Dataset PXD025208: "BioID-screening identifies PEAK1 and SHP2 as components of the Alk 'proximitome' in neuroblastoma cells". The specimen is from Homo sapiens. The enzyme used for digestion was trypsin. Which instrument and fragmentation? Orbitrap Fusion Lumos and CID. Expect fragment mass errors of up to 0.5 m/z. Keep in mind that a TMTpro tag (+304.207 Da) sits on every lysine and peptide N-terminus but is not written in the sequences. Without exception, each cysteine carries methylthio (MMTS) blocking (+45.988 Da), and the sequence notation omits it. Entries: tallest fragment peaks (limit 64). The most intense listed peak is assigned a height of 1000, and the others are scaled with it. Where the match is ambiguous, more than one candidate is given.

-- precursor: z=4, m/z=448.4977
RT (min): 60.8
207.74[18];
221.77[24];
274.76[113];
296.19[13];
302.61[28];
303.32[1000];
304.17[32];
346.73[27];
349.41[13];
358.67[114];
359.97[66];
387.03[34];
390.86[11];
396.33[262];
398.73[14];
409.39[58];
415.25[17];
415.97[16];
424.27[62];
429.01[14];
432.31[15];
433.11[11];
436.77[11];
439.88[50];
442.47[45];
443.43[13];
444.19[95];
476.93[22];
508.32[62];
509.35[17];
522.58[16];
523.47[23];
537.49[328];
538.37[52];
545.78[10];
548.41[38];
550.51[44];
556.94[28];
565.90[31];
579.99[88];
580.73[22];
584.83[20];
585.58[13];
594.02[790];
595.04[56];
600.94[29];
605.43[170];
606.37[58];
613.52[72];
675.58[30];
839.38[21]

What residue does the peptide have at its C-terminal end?
K (lysine).

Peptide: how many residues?
10 residues in total.

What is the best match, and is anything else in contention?
HCTFPHLPGK - 0.99

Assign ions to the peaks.
221.77 b1(2+)
303.32 y3(2+)
346.73 b3(2+)
358.67 b6(3+)
359.97 y4(2+)
396.33 b7(3+)
442.47 b1
443.43 b1 isotope
444.19 precursor-H2O(4+)
476.93 y6(2+)
508.32 y2
509.35 y2 isotope
537.49 b6(2+)
550.51 y7(2+)
594.02 b7(2+)
600.94 y8(2+)
605.43 y3
606.37 y3 isotope
675.58 y9(2+)
839.38 b4

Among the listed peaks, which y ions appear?
y2, y3, y4, y6, y7, y8 and y9.

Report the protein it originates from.
Deubiquitinating protein VCPIP1 (VCPIP1, Q96JH7), residues 939 to 948.

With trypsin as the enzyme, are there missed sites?
No.